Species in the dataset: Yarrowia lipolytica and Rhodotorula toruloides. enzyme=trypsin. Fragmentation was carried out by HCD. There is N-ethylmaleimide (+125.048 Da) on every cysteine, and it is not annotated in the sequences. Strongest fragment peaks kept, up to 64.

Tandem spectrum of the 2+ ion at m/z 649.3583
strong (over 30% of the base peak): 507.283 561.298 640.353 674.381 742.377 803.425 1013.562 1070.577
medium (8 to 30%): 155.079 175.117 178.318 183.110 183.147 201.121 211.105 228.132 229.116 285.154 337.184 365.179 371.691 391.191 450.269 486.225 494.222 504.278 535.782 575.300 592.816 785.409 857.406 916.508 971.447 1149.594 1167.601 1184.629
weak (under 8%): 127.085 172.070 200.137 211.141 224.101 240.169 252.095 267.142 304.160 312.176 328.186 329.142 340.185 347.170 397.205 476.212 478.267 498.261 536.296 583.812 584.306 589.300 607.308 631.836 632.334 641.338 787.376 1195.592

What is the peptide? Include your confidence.
INGPIELGLSER
Assignment confidence: 99%

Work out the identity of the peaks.
  127.085 GP-CO internal
  155.079 GP internal
  172.070 NG internal
  175.117 y1
  183.110 LS-H2O internal
  183.147 PI-CO internal
  200.137 a2
  201.121 LS internal
  211.105 b2-NH3
  211.141 PI internal
  228.132 b2
  267.142 b3-H2O
  285.154 b3
  304.160 y2
  340.185 PIE internal
  365.179 b4-NH3
  391.191 y3
  397.205 GPIE internal
  478.267 b5-NH3
  504.278 y4
  507.283 y9++
  561.298 y5
  583.812 y11-H2O++
  584.306 y11-NH3++
  592.816 y11++
  607.308 b6-NH3
  640.353 precursor-H2O++
  674.381 y6
  785.409 y7-H2O
  803.425 y7
  916.508 y8
  1013.562 y9
  1070.577 y10
  1167.601 y11-NH3
  1184.629 y11

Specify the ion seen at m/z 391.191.
m/z 391.191 is y3: the last 3 residues (SER), charge 1+.

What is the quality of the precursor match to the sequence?
Theoretical m/z 649.3592; mass error -1.3 ppm.